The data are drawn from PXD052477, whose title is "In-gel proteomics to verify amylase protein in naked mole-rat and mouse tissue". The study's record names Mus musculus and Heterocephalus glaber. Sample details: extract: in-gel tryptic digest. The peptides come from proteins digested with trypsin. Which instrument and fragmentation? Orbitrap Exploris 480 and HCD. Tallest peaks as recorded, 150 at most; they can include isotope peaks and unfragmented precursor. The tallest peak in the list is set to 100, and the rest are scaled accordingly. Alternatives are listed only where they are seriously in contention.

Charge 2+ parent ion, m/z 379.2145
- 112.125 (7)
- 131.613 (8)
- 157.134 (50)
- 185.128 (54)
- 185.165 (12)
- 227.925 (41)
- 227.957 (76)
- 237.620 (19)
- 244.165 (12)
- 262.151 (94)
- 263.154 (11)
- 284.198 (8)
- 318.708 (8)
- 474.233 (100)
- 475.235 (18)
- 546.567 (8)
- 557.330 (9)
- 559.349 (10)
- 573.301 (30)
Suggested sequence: ALVPDSR (90%)
PTMs: none; Elemental formula: C32H56N10O11; Monoisotopic mass: 756.4130 Da; Explained intensity: 67%; Bond coverage: 3 of 6; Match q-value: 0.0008; Observed mass: 756.414 Da; Residues whose order the peaks leave open: A1-L2, P4-D5, S6-R7
Peak assignments:
262.15	y2 +SR
474.23	y4 +PD
237.62	y4++
573.30	y5 +V
185.13	b2 +AL
284.20	b3 +V
157.13	a2
263.15	y2 iso1
475.24	y4 iso1